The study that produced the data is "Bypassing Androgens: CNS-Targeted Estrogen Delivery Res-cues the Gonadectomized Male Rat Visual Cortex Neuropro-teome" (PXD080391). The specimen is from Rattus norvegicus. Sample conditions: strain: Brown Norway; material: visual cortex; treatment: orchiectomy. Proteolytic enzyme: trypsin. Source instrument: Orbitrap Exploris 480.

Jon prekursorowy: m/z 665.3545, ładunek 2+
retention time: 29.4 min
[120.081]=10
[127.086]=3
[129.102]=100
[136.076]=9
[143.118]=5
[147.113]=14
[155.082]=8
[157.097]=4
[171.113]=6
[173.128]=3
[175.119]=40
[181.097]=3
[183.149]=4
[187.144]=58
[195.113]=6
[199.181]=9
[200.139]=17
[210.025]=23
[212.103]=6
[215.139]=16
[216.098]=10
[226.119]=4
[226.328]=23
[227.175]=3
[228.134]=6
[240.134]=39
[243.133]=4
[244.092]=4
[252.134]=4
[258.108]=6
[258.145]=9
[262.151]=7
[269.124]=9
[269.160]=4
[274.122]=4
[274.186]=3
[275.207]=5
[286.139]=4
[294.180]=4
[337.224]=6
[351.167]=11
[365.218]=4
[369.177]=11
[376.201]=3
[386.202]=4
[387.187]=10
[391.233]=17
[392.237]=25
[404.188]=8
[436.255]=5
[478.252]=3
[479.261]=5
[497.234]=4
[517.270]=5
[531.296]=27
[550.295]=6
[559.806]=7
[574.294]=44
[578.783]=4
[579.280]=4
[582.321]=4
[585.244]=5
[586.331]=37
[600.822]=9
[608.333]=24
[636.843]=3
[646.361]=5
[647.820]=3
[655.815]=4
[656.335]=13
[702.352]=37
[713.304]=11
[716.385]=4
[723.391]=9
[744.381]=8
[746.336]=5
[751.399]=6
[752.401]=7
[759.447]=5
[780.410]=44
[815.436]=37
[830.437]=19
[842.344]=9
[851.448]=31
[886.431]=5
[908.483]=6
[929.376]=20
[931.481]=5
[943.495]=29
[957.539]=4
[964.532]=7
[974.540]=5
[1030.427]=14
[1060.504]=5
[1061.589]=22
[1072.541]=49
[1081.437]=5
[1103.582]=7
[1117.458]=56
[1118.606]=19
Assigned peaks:
ion	m/z
y1	175.119
y2	262.151
y5	586.331
y6	723.391
y7	780.410
y8	851.448
y9	964.532
y10	1061.589
y10(2+)	531.296
y11	1118.606
y11(2+)	559.806
y12(2+)	608.333
y13(2+)	636.843
b3	212.103
b4	269.124
b6	479.261
b7	550.295
b9	744.381
a9	716.385
int(PGP)	252.134
int(PGPL)	365.218
int(PGPLA)	436.255
Leading candidate: GGPGPLAGHPQVSR [99%]
Mods: none; Molecular formula: C57H92N20O17; Monoisotopic mass: 1328.6949 Da; Mass error: -0.4 ppm; Intensity explained: 25%; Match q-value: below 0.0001; Source protein: Protein transport protein Sec31A (Sec31a, Q9Z2Q1); Position in protein: 812-825; Neutral mass: 1328.694 Da
Looks chimeric with: TLSTSEQC[Carbamidomethyl]YSR (2+), giving b2 215.139, y4 585.244, y5 713.304, y6 842.344, y7 929.376, y8 1030.427, y9 1117.458